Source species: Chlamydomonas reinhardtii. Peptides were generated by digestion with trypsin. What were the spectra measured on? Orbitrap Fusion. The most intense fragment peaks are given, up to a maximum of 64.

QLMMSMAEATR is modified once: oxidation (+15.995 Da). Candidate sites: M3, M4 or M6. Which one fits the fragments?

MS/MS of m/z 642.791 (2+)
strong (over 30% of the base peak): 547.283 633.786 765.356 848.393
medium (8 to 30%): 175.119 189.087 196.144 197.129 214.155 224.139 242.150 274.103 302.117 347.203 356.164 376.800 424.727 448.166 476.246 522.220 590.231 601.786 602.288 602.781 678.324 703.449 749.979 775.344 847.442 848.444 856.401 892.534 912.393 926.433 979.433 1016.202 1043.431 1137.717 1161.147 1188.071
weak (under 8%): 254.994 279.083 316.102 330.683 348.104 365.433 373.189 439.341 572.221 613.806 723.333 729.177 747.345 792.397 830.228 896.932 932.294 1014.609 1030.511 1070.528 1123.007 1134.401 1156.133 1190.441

M4, not M3, is consistent with b3 at 373.189 and y8 at 912.393. The fragment evidence, y6 at 678.324 and y7 at 765.356, agrees with M4 but not with M6. Site: M4. Peptide: QLMM(+15.99)SMAEATR.

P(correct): 0.99
Matched peaks: y1 at 175.119, a2 at 214.155, b2-H2O at 224.139, b2 at 242.150, int(MM(+15.99)) at 279.083, y3 at 347.203, b3-NH3 at 356.164, b3 at 373.189, y4 at 476.246, y9^2 at 522.220, y5 at 547.283, b5-NH3 at 590.231, precursor-H2O^2 at 633.786, y6 at 678.324, y7-H2O at 747.345, y7 at 765.356, y8-CH4SO at 848.393, y8 at 912.393, y9-CH4SO at 979.433, y9 at 1043.431